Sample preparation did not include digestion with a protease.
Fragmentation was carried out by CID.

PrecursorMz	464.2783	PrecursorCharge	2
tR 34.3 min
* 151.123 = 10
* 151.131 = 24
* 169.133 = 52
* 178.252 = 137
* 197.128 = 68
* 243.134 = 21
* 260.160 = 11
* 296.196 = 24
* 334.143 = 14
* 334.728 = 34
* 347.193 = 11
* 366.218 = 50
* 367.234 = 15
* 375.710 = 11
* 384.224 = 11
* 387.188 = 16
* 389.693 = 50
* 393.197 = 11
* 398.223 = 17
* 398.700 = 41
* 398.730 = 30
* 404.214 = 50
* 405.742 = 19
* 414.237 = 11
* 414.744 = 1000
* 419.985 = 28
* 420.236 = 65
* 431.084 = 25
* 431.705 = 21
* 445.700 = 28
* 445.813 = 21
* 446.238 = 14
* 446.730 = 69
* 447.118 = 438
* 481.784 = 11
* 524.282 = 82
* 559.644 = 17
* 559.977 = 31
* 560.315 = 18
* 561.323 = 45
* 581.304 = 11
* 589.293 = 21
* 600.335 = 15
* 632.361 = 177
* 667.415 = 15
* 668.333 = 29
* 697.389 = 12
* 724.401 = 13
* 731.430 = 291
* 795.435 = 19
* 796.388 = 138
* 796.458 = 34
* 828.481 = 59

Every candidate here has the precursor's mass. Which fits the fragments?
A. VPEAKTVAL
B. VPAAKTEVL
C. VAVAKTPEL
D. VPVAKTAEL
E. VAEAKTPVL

It's D: VPVAKTAEL.

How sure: almost certain
Fragment matches: 169.133 is a2, 197.128 is b2, 243.134 is y2-H2O, 296.196 is b3, 366.218 is y7^2, 367.234 is b4, 398.730 is b8^2, 405.742 is y8-H2O^2, 414.744 is y8^2, 561.323 is y5, 632.361 is y6, 667.415 is b7, 731.430 is y7, 796.458 is b8, 828.481 is y8